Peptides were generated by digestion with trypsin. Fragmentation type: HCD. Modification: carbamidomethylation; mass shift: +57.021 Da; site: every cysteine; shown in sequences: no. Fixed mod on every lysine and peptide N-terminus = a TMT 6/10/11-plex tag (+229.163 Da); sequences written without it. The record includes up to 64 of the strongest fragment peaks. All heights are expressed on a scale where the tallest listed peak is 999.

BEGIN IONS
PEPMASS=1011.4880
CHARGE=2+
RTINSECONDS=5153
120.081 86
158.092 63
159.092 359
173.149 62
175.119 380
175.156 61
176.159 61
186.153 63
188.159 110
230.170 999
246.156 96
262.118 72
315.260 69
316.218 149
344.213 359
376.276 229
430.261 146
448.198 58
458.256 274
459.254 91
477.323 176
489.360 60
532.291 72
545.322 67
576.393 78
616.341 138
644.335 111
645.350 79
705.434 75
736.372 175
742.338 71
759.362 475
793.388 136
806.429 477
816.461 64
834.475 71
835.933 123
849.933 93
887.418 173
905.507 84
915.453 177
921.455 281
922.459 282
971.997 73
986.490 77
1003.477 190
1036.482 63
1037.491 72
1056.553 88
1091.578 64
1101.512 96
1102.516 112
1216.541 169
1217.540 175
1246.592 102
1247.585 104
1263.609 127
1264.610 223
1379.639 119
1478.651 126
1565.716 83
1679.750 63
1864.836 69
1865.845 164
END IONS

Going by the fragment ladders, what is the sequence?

Given a precursor m/z of 1011.4880 and a charge of 2+, the neutral mass equals 2020.961 Da.

The y ions, taken from the C-terminus, build up from water plus a proton (19.018):
y1 175.119: +156.101 = R
y2 246.156: +71.037 = A
y4 545.322: +299.166 = maybe L/I + W; order not shown
y6 806.429: +261.107 = maybe F + N; order not shown
y7 921.455: +115.026 = D
y8 1036.482: +115.027 = D
y10 1263.609: +227.127 = maybe A + R, or L/I + N, or Q + V; order not shown
Remaining mass between the last y ion and MH+: 758.36 = a gap that this step does not resolve

b ladder, read from the N-terminal end, beginning with a proton (1.007):
b1 344.213: +343.206 = N with the terminal +229.16
b2 458.256: +114.043 = N
b3 644.335: +186.079 = W
b4 759.362: +115.027 = D
b5 887.418: +128.056 = Q
b6 986.490: +99.072 = V
b7 1101.512: +115.022 = D
b8 1216.541: +115.029 = D

What the steps support is NNWDQVDD<261.107><299.166>AR; they leave the rest open.

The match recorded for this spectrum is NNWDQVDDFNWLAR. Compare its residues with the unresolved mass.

Gap 261.107 -> FN (261.111)
Gap 299.166 -> WL (299.163)
Calculated mass 2020.959 Da; observed 2020.961 Da.

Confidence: very high
Fragment matches:
120.08 → immonium F
158.09 → y1-NH3
159.09 → immonium W
175.12 → y1
230.17 → intact tag
246.16 → y2
262.12 → internal-FN
316.22 → a1
344.21 → b1
430.26 → a2
448.20 → internal-FNW
458.26 → b2
545.32 → y4
616.34 → a3
644.34 → b3
742.34 → b4-NH3
759.36 → b4
806.43 → y6
887.42 → b5
921.46 → y7
922.46 → y7 isotope
986.49 → b6
1036.48 → y8
1037.49 → y8 isotope
1101.51 → b7
1102.52 → b7 isotope
1216.54 → b8
1217.54 → b8 isotope
1246.59 → y10-NH3
1247.59 → y10-NH3 isotope
1263.61 → y10